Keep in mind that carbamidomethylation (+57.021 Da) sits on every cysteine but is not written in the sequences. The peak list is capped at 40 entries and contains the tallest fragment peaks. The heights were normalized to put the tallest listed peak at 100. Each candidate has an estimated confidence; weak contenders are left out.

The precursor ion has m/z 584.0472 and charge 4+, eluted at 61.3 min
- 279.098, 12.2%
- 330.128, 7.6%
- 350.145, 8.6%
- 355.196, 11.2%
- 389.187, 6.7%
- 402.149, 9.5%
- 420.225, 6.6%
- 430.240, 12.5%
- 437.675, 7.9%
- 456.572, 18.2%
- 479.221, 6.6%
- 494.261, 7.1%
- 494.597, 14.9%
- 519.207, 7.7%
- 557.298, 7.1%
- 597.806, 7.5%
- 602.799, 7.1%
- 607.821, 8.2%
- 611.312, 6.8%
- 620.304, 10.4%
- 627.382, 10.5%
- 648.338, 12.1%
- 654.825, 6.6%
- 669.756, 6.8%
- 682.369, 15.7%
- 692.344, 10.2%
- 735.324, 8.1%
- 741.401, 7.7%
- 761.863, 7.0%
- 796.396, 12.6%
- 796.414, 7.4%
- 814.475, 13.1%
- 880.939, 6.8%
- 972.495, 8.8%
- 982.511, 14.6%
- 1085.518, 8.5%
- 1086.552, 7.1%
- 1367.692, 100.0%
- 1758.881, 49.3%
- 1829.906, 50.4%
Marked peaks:
- y8, 1085.518
- y11 +PGK, 1367.692
- y11+++, 456.572
- y12+++ +I, 494.261
- y14 +YD, 1758.881
- y15 +A, 1829.906
- y16+++ +L, 648.338
- b6-H2O, 557.298
- internal-YD, 279.098
Peptide candidates:
#1 TTTSLAYDIPGKFEETRFEK	0.90
Modifications: none; Theoretical neutral mass: 2332.1587 Da; Explained intensity: 48%; Source protein: Glucosamine-6-phosphate deaminase (nagB, A0A1M5J3R6); Position in protein: 3-22; Precursor neutral mass: 2332.160 Da

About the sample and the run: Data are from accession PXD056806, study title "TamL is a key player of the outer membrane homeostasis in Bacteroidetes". Sampled organism(s): Flavobacterium johnsoniae. Sample conditions: medium: CYE medium. Proteins were proteolysed with trypsin. Recorded on timsTOF Pro.